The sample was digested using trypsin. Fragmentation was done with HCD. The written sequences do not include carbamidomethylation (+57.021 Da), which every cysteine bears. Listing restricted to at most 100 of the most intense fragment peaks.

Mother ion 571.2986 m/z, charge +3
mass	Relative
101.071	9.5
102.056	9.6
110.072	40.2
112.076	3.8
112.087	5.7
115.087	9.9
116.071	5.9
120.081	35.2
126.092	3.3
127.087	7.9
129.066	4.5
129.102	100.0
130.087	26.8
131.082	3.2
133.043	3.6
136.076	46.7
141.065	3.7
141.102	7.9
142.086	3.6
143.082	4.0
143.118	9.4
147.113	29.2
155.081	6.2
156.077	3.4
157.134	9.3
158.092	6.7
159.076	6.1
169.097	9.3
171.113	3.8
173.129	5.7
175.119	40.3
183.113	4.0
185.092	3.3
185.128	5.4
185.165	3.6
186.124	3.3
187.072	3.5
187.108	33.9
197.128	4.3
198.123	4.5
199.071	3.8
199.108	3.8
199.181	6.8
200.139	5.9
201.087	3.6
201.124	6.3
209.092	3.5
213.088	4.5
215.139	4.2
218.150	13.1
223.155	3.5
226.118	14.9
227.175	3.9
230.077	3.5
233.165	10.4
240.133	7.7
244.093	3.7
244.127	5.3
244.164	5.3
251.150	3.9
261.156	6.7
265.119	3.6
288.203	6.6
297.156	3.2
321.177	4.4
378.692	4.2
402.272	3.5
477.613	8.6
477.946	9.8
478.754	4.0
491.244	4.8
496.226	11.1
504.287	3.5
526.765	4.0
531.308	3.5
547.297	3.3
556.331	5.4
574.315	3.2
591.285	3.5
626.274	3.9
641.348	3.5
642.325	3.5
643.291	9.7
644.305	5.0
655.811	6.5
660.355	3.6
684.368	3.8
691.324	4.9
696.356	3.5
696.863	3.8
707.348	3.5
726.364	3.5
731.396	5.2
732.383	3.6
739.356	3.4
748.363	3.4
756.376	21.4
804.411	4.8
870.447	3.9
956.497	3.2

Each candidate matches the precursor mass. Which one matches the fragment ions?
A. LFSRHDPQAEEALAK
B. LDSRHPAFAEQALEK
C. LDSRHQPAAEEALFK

LFSRHDPQAEEALAK, candidate A.

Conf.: firm, 99%
Fragment annotation: [(129.102, "y1-H2O"), (110.072, "imm H"), (120.081, "imm F"), (147.113, "y1"), (130.087, "y1-NH3"), (756.376, "b6"), (218.150, "y2"), (496.226, "int SRHD"), (233.165, "a2"), (102.056, "imm E"), (101.071, "imm Q"), (261.156, "b2"), (655.811, "b11 2+"), (201.124, "y2-NH3"), (200.139, "y2-H2O"), (112.087, "imm R-NH3"), (731.396, "y7"), (691.324, "b12 2+"), (491.244, "b8 2+"), (321.177, "b5 2+"), (378.692, "b6 2+"), (526.765, "b9 2+"), (478.754, "y9 2+"), (626.274, "int PQAEEA"), (660.355, "y6"), (402.272, "y4"), (641.348, "b5"), (726.364, "y13 2+"), (504.287, "b4"), (531.308, "y5"), (591.285, "b10 2+"), (739.356, "b6-NH3"), (956.497, "y9"), (297.156, "int PQA")]